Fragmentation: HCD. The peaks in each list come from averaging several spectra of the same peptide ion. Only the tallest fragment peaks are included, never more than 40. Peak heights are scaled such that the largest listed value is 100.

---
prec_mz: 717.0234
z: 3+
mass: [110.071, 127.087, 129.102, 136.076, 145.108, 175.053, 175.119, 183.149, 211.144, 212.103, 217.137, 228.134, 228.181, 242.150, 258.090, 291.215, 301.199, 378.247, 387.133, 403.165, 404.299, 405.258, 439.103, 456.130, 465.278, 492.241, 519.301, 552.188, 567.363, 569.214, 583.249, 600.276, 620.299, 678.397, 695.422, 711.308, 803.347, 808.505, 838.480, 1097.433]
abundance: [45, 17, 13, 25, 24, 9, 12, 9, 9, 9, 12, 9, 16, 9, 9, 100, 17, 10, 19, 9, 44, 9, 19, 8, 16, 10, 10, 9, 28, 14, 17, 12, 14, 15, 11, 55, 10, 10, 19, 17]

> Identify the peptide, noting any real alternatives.
1. (itraq4)-MFC(cam)QPC(cam)EIMIQYLK(itraq4) (0.99)

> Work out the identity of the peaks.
[(136.076, "imm(Y)"), (145.108, "intact tag"), (242.150, "int(IQ)"), (258.090, "int(PC(cam))"), (291.215, "y1"), (387.133, "int(PC(cam)E)"), (403.165, "int(C(cam)EI)"), (404.299, "y2"), (567.363, "y3"), (583.249, "b3"), (678.397, "y4-NH3"), (695.422, "y4"), (711.308, "b4"), (808.505, "y5"), (1097.433, "b7")]

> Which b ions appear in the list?
b3, b4 and b7.

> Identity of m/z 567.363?
Peak at m/z 567.363, assigned y3: the last 3 residues (YLK), charge 1+.

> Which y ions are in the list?
y1, y2, y3, y4 and y5.